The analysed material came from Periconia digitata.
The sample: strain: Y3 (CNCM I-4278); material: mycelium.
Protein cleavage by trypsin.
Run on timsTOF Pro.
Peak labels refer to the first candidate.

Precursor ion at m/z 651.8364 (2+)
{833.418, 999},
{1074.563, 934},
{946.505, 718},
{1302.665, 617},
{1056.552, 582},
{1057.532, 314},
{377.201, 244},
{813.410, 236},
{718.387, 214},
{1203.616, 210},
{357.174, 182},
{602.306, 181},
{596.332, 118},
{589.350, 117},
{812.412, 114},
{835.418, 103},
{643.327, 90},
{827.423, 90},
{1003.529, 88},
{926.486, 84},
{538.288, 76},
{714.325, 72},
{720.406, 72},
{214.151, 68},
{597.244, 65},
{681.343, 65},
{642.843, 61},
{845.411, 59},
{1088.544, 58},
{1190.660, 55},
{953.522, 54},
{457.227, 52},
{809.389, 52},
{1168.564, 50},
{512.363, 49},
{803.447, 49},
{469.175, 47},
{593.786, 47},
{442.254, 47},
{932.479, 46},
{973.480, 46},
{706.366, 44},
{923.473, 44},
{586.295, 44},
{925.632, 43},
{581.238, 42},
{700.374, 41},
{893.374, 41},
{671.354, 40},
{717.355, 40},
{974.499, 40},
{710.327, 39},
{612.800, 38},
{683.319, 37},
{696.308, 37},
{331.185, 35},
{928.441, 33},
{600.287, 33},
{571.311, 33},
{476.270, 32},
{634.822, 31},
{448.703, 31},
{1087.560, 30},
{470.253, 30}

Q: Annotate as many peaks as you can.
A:
- y3, 377.201
- y4, 476.270
- y5, 589.350
- y6, 718.387
- y7, 833.418
- y8, 946.505
- y9, 1074.563
- y10, 1203.616
- y10²⁺, 602.306
- b3, 357.174
- b4, 470.253
- b6, 714.325
- b7, 827.423
- b8, 926.486
- y6-H2O, 700.374
- y9-H2O, 1056.552
- y9-NH3, 1057.532
- y10-NH3²⁺, 593.786
- b6-H2O, 696.308
- b7-H2O, 809.389
- precursor-H2O²⁺, 642.843
- precursor-NH3²⁺, 643.327
- precursor, 1302.665
- int(DELV), 457.227

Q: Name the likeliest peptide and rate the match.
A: VEQLDELVTEK 99%